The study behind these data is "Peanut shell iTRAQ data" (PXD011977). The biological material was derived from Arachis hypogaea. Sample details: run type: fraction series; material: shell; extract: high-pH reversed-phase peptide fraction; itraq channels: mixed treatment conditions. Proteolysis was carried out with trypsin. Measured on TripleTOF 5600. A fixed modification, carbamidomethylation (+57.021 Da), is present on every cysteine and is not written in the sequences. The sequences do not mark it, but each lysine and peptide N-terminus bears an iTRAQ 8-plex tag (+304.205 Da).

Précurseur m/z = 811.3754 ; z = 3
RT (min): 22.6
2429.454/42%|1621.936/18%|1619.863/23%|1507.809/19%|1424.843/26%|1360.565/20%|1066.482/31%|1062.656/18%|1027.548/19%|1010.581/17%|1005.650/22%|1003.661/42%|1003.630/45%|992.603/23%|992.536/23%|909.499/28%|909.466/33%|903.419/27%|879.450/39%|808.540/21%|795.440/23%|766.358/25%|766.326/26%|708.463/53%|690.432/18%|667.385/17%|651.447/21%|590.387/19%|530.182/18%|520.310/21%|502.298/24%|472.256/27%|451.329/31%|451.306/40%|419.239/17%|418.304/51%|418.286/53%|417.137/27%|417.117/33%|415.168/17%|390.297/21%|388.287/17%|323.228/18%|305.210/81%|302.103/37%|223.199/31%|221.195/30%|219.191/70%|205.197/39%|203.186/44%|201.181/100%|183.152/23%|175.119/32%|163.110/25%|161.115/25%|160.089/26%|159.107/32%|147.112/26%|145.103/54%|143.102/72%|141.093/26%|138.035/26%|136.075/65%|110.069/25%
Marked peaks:
- Y immonium, 136.075
- y1, 175.119
- b3-18, 502.298
- b3, 520.310
- b4, 667.385
- y7, 766.358
- b5, 795.440
- y8, 903.419
- y9, 1066.482
Match: GGTFQNYYMYHGGTNFDR
Probability: 0.90
PTMs: only the fixed ones
Formula: C102[13C]7H150N29[15N]O32S
Monoisotopic mass: 2431.0958 Da
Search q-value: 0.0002
Measured neutral mass: 2431.104 Da